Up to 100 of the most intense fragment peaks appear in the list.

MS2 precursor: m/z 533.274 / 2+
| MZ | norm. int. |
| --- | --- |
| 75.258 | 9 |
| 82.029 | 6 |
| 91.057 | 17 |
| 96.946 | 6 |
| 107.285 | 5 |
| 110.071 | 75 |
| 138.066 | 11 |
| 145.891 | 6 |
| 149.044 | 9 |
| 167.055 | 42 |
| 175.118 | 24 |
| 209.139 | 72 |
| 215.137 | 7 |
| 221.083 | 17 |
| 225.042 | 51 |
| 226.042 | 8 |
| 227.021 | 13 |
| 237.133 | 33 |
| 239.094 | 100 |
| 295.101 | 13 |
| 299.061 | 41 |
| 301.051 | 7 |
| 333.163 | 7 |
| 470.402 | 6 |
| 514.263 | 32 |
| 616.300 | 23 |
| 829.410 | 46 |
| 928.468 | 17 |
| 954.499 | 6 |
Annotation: 110.07 = imm. H; 175.12 = y1; 209.14 = a2; 237.13 = b2; 333.16 = b3-H2O; 616.30 = y5; 829.41 = y7; 928.47 = y8
Assignment: HVNVPSQER
Probability correct: 99%
PTMs: none | Calculated monoisotopic mass: 1064.5363 Da | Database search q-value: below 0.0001 | Protein: HIRAN domain family (NITMOv2_1463, A0A0K2GAB7) | Location: 147-155 | Neutral mass: 1064.533 Da | Order taken from the database: N3-V4, P5-E8

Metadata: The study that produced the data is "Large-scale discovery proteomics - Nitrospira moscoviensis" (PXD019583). The origin of the sample is Nitrospira moscoviensis. The sample: run type: fraction series; strain: M-1; genome: NZ_CP011801.1; material: cells; medium: NOB mineral salts medium with nitrite; setting: membrane bioreactor, steady state; extract: soluble protein fraction, high pH reversed-phase fractionated; fraction: high pH fraction 8. The proteins had been digested by trypsin. Note that the instrument was Q Exactive.